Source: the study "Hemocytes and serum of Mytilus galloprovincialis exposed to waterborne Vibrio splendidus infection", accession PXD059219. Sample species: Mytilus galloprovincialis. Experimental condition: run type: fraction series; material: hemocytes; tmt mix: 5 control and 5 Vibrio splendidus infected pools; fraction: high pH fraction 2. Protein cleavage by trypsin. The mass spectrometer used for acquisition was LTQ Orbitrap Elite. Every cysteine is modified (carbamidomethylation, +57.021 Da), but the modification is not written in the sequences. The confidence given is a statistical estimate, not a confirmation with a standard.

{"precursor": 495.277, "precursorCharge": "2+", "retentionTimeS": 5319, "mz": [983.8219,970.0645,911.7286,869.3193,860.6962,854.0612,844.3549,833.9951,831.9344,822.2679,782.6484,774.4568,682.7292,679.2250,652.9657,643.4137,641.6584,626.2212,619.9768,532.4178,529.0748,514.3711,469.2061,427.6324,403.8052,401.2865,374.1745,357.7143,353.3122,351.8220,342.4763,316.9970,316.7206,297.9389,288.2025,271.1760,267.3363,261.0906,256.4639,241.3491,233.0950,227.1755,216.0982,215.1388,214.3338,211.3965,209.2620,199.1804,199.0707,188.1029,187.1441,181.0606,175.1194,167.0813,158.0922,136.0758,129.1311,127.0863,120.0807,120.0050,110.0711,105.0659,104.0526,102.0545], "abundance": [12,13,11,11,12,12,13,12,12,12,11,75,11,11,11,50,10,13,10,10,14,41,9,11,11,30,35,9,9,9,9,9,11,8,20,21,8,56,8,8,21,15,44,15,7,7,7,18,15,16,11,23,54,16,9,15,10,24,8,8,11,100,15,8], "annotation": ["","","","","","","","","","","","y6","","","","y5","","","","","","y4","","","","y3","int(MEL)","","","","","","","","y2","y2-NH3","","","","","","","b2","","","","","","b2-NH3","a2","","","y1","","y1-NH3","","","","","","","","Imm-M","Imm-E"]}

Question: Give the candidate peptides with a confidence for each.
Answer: SQMELIIR
Certainty: 99%

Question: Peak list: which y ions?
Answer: y1, y2, y3, y4, y5 and y6.

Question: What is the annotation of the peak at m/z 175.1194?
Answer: The peak at m/z 175.1194 is the ion y1, which here means the last residue (R), charge 1+.

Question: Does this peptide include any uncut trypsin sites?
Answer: No missed cleavages.